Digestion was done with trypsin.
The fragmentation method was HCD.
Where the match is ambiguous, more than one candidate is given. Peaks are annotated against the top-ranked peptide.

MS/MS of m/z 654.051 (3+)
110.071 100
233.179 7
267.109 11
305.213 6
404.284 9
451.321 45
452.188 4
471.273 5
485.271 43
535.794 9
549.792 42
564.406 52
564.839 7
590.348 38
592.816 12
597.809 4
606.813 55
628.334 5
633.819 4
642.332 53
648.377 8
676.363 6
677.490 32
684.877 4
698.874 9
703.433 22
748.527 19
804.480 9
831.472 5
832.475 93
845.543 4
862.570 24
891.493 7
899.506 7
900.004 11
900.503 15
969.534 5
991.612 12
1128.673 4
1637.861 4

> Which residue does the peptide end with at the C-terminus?
K, lysine.

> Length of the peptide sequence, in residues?
12 residues long.

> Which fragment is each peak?
y1 451.321 | y2 564.406 | y3 677.490 | y4 748.527 | y5 862.570 | y6 991.612 | y7 1128.673 | y7(2+) 564.839 | b1 404.284 | b3 590.348 | b4 703.433 | b5 832.475 | b6 969.534 | b6(2+) 485.271 | b7(2+) 549.792 | b8(2+) 606.813 | b9(2+) 642.332 | b10(2+) 698.874 | y5-17 845.543 | b8-18(2+) 597.809 | b9-17(2+) 633.819 | a5 804.480 | precursor-17(3+) 648.377 | int EH 267.109 | int HENA 452.188 | H immonium 110.071 | tag ion 305.213

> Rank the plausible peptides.
(tmtpro)-VADLEHENALLK(tmtpro)
Probability correct: 99%

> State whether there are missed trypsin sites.
No missed cleavages.